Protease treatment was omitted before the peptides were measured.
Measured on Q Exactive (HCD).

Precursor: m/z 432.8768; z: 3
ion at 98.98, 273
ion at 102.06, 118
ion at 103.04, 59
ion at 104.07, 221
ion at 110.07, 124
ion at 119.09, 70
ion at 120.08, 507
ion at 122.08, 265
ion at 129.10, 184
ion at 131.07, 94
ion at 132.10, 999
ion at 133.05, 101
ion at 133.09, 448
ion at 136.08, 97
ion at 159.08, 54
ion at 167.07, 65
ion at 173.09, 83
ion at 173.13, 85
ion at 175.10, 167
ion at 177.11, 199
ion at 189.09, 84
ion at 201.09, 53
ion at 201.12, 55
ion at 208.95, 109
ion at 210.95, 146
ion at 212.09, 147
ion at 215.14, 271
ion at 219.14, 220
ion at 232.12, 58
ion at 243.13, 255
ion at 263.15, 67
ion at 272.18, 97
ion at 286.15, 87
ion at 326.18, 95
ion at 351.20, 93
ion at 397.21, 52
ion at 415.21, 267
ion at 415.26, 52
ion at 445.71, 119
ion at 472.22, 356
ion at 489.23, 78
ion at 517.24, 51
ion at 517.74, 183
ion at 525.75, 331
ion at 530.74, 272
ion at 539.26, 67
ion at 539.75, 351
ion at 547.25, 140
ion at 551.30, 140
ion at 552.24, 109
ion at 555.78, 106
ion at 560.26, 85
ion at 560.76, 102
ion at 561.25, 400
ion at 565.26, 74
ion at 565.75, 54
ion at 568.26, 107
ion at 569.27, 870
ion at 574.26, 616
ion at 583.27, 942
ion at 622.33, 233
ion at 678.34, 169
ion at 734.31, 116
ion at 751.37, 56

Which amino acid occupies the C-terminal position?
Leucine or isoleucine (L/I)

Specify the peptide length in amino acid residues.
The peptide is 11 residues long.

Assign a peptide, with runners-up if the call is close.
REEGFDRSTSL
Confidence in the match: very high

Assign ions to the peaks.
E immonium at 102.06 | F immonium at 120.08 | y1 at 132.10 | y2-H2O at 201.12 | y2 at 219.14 | b2 at 286.15 | b7²⁺ at 445.71 | b4 at 472.22 | b8²⁺ at 489.23 | b9-H2O²⁺ at 530.74 | b9²⁺ at 539.75 | b10-H2O²⁺ at 574.26 | b10²⁺ at 583.27 | y6 at 678.34 | b6 at 734.31

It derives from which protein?
DNA damage-inducible transcript 4 protein (DDIT4, Q9NX09), residues 39 to 49.